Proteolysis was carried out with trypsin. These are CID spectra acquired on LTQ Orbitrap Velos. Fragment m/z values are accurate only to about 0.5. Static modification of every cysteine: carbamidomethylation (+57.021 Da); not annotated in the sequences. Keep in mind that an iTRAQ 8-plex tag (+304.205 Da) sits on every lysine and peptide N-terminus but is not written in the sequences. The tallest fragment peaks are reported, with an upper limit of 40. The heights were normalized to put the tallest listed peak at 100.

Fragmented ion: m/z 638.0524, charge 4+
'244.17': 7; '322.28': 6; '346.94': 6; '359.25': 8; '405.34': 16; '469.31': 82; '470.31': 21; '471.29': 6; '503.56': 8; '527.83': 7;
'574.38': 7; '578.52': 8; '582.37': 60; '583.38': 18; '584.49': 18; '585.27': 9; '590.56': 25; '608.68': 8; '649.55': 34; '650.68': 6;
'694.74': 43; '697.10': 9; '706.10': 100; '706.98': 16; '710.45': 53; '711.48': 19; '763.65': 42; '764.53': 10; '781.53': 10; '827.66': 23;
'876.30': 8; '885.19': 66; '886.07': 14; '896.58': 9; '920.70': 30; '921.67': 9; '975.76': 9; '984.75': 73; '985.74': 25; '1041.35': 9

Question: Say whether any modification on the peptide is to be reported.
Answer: The answer is yes: oxidation on M1 and oxidation on M17.

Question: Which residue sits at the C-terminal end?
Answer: It is arginine (R).

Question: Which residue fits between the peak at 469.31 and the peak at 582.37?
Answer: Delta = 113.06; match: leucine or isoleucine (L/I) (residue mass 113.08).

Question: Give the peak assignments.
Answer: 322.28 = y2; 469.31 = y3; 582.37 = y4; 710.45 = y5; 781.53 = y6; 896.58 = y7; 527.83 = b6^2; 649.55 = b8^2; 706.10 = b9^2; 763.65 = b10^2; 827.66 = b11^2; 885.19 = b12^2; 920.70 = b13^2; 984.75 = b14^2; 1041.35 = b15^2; 697.10 = b9-18^2; 975.76 = b14-18^2; 470.31 = y3+i; 583.38 = y4+i; 711.48 = y5+i

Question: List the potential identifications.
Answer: {"M[+15.9949]TDTERDQIDQDAQIFM[+15.9949]R": 0.99}

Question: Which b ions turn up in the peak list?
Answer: b6, b8, b9, b10, b11, b12, b13, b14 and b15.

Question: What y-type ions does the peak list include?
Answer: y2, y3, y4, y5, y6 and y7.

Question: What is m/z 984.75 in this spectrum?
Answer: Ion: b14^2. m/z: 984.75. Corresponds to the first 14 residues (MTDTERDQIDQDAQ), charge 2+.

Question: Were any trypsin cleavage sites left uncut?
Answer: Uncut after R6; total 1.